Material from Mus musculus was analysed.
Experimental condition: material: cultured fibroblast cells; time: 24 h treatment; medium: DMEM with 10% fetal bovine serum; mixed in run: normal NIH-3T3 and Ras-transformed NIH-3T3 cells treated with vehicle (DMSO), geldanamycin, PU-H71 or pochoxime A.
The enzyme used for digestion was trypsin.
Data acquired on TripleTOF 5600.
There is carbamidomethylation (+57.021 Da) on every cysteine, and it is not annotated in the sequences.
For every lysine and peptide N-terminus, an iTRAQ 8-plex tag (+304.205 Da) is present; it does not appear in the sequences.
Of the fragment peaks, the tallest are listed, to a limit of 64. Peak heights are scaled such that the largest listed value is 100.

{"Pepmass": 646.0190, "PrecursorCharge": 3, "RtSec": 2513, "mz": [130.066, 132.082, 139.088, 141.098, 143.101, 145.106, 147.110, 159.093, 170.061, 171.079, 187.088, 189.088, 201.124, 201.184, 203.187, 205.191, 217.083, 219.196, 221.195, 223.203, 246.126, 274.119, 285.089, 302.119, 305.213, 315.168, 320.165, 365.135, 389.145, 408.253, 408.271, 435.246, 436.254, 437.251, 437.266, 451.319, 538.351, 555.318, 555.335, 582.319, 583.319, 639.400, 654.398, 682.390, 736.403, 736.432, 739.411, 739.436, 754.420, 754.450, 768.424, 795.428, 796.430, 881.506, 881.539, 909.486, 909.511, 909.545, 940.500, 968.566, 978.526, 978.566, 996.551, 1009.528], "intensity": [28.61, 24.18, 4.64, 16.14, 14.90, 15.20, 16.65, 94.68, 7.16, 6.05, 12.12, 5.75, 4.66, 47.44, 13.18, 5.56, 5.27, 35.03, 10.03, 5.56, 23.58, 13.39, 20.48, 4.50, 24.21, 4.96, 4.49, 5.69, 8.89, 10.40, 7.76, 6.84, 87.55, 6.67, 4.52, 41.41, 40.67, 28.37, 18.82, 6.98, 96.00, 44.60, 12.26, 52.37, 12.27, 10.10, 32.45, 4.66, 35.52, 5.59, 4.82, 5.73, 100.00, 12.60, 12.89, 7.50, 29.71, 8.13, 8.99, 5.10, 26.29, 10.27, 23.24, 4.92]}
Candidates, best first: {"MFVGGLSWDTSK": 0.99}
Modifications: only the fixed ones
Chemical formula: C74[13C]14H138N20[15N]2O24S
Theoretical neutral mass: 1935.0385 Da
Backbone bonds with an ion: 11 of 11
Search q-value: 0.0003
Precursor neutral mass: 1935.035 Da
Ion assignments: Imm-W = 159.093, int(TS) = 189.088, int(LS) = 201.124, int(DT) = 217.083, int(SW) = 274.119, intact tag = 305.213, int(GGLS) = 315.168, int(SWD) = 389.145, a1 = 408.253, b1 = 436.254, y1 = 451.319, y2 = 538.351, a2 = 555.335, b2 = 583.319, y3 = 639.400, a3 = 654.398, b3 = 682.390, y4-H2O = 736.403, b4 = 739.411, y4 = 754.420, b5 = 796.430, b6 = 909.511, y5 = 940.500, b7-H2O = 978.526, b7 = 996.551, y6-H2O = 1009.528